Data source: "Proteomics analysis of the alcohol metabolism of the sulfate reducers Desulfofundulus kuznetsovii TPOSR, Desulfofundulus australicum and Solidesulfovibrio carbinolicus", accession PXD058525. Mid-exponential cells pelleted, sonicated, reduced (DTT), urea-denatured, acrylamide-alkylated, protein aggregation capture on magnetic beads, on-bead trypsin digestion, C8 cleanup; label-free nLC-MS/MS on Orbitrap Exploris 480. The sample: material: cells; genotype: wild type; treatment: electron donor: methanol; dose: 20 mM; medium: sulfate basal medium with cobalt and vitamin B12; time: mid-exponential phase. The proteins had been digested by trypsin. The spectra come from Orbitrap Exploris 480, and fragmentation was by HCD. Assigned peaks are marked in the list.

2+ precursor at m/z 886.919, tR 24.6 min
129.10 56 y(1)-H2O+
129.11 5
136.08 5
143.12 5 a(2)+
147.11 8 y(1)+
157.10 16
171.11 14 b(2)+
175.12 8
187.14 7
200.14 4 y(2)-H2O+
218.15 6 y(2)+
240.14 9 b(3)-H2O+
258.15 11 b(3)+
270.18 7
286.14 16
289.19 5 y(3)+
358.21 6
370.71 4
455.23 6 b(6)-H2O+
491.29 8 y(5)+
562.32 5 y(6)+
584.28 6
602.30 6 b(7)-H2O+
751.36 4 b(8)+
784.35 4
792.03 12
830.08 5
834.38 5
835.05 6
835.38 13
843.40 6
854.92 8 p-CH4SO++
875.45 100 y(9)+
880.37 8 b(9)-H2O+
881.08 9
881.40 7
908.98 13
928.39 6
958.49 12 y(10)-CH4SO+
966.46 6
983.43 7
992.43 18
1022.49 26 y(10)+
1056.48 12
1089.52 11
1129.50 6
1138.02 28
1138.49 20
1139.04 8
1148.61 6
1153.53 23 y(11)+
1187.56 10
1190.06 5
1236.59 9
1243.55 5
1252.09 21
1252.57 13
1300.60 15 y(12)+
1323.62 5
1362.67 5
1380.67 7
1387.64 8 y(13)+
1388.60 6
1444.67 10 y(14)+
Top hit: LGSAGSFMM(ox)PSEATTAAK (98%)
Modified residues: oxidation on M9
Elemental formula: C74H121N19O27S2
Matched intensity: 49%
Cleavages seen: 13 of 17
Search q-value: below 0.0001
From protein: Molybdopterin oxidoreductase (C3Y92_08225, A0A4P6HJE4)
Protein positions: 164-181